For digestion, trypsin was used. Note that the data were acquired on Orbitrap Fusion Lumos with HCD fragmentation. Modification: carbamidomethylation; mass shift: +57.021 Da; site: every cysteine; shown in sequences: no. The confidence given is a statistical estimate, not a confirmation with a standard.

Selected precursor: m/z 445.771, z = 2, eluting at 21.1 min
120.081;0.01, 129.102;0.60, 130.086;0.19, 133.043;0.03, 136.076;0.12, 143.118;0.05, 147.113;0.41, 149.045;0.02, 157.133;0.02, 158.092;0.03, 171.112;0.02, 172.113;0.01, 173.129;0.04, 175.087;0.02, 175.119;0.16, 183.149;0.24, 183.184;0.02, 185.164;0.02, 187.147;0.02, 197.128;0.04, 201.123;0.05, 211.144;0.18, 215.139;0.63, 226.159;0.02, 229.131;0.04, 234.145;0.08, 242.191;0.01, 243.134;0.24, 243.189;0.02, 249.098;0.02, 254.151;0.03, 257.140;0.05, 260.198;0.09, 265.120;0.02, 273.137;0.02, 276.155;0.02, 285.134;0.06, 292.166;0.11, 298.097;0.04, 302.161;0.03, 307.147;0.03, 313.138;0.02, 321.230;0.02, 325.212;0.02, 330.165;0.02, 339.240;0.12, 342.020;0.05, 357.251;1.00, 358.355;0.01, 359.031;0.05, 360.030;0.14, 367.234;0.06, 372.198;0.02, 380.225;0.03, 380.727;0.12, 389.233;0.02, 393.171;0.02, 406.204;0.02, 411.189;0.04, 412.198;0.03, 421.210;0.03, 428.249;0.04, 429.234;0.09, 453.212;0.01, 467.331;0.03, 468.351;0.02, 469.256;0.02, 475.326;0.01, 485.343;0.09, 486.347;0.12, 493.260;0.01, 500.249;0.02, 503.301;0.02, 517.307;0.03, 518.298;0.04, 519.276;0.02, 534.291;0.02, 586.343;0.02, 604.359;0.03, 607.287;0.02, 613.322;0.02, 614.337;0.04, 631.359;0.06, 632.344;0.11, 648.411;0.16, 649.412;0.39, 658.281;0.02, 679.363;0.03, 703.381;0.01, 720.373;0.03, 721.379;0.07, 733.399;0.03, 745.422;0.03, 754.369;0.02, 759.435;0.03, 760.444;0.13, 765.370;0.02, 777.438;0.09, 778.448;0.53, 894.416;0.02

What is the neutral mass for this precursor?
889.527 Da, which is the difference m/z − 1.00728 multiplied by 2.

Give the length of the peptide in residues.
7 residues.

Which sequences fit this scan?
1. LEYKPIK - 0.99

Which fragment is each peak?
147.11 [y(1)] | 260.20 [y(2)] | 357.25 [y(3)] | 485.34 [y(4)] | 648.41 [y(5)] | 777.44 [y(6)] | 389.23 [y(6)++] | 243.13 [b(2)] | 406.20 [b(3)] | 534.29 [b(4)] | 129.10 [y(1)-H2O] | 130.09 [y(1)-NH3] | 339.24 [y(3)-H2O] | 759.44 [y(6)-H2O] | 380.23 [y(6)-H2O++] | 215.14 [a(2)] | 421.21 [int. EYK] | 136.08 [immonium Y]

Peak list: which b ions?
b2, b3 and b4.

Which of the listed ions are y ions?
y1, y2, y3, y4, y5 and y6.

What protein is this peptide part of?
Pyruvate carboxylase, mitochondrial (Pc, Q05920), residues 32 to 38 (shared; other genes: 1).